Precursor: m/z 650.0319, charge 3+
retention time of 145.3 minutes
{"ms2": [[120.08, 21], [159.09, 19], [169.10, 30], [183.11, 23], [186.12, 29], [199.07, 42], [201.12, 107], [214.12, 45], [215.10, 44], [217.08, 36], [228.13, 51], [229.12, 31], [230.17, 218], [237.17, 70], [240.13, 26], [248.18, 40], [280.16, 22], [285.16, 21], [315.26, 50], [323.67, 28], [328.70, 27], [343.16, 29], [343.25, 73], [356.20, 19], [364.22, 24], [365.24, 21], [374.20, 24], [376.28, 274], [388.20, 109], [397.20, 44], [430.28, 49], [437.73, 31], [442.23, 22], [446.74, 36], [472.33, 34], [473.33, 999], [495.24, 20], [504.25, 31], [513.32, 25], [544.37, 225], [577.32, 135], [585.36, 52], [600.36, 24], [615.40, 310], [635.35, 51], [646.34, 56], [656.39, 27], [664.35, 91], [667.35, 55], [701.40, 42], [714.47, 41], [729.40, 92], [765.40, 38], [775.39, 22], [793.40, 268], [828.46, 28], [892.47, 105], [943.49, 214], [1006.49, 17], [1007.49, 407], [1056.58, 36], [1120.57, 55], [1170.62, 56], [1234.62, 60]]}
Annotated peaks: 376.28 y1 +K[+229.1629]; 473.33 y2 +P; 237.17 y2 2+; 544.37 y3 +A; 615.40 y4 +A; 714.47 y5 +V; 343.25 b1 +[+229.1629]-I; 430.28 b2 +S; 577.32 b3 +M[+15.9949]; 664.35 b4 +S; 793.40 b5 +E; 892.47 b6 +V; 1007.49 b7 +D; 1120.57 b8 +L; 1234.62 b9 +N; 513.32 b3-CH4SO; 600.36 b4-CH4SO; 646.34 b4-H2O; 729.40 b5-CH4SO; 775.39 b5-H2O; 828.46 b6-CH4SO; 943.49 b7-CH4SO; 1056.58 b8-CH4SO; 1170.62 b9-CH4SO; 315.26 a1; 765.40 a5; 169.10 int(AP); 186.12 int(NV-CO); 199.07 int(SE-H2O); 201.12 int(EV-CO); 214.12 int(NV); 215.10 int(VD); 217.08 int(SE); 228.13 int(LN); 229.12 int(EV); 240.13 int(AAP); 285.16 int(NVA); 343.16 int(DLN); 356.20 int(NVAA); 442.23 int(VDLN); 230.17 tag ion
Interpretation: [+229.1629]-ISM[+15.9949]SEVDLNVAAPK[+229.1629]
Confidence: confident
Modified residues: a TMT 6/10/11-plex tag on the N-terminus, oxidation on M3 and a TMT 6/10/11-plex tag on K14; Formula: C79[13C]8H148N18[15N]2O27S; Calculated mass: 1947.0753 Da; Explained intensity: 85%; Bonds covered: 13 of 13; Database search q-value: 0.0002; Protein: Neuroblast differentiation-associated protein AHNAK (AHNAK, Q09666); Residues: 569-582; Taxon: Homo sapiens

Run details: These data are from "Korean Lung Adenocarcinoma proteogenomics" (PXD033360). In terms of species, the sample is from Homo sapiens. Sample details: material: lung tissue; clinical group: never-smoker lung adenocarcinoma without EGFR or ALK alteration; extract: tryptic peptides, high-pH reversed-phase fraction, global proteome; fraction: 16. The protein sample was treated with trypsin for digestion. Acquired on Q Exactive with HCD.